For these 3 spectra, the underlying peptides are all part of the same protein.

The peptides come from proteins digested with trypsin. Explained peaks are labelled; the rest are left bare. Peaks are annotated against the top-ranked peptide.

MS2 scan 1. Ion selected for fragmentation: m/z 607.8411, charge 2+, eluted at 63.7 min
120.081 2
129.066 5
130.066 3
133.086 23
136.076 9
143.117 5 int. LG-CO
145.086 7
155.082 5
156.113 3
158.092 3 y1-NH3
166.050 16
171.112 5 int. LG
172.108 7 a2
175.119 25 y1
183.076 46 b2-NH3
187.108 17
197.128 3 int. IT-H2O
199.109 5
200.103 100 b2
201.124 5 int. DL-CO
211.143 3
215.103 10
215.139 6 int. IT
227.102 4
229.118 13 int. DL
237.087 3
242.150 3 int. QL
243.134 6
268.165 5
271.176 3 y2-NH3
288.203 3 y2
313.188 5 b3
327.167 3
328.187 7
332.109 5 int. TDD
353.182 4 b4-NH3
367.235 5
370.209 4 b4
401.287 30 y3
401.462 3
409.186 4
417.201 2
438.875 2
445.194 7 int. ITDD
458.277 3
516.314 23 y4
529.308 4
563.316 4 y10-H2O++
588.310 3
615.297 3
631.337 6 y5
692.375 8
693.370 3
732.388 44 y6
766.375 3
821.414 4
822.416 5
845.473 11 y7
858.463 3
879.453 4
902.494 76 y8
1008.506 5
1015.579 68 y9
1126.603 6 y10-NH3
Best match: AQLGITDDLIR
Match confidence: 99%
Next best: none found

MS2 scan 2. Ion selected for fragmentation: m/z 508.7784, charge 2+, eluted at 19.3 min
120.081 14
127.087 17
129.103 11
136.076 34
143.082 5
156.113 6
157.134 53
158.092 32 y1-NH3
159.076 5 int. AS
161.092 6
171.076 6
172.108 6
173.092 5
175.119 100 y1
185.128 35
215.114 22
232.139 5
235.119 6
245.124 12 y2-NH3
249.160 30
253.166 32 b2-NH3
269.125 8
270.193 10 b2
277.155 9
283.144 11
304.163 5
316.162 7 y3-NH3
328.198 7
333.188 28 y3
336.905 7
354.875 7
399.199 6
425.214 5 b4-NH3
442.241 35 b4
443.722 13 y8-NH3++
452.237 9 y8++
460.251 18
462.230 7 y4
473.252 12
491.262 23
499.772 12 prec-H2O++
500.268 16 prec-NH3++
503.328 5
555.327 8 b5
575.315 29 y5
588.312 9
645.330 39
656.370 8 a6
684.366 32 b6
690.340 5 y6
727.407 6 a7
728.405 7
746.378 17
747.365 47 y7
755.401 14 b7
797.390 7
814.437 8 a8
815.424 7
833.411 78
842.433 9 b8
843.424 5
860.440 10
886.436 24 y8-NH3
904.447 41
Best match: IRGDIEASR
Match confidence: 99%
Next best: none found

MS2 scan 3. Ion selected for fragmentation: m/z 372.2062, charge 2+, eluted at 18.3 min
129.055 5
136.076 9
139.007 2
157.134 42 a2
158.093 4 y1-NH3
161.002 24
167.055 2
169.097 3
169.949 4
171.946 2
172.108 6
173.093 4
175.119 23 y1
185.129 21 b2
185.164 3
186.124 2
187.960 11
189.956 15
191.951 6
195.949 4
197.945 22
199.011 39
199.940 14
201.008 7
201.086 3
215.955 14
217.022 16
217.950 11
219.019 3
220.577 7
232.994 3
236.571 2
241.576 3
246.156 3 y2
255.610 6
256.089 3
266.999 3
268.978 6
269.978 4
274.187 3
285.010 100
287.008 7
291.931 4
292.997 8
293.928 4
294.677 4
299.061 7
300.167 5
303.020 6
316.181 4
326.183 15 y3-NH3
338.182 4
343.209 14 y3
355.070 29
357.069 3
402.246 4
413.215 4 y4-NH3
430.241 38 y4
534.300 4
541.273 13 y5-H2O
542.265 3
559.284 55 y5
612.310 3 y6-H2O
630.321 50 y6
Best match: LAESPAR
Match confidence: 99%
Next best: none found

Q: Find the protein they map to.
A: cystathionine gamma-lyase (PTSG_08968, F2ULU1, Salpingoeca rosetta).

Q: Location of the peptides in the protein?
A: IRGDIEASR (309-317), AQLGITDDLIR (356-366), LAESPAR (457-463).

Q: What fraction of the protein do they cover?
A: Together they cover 27 out of 484 residues (6%).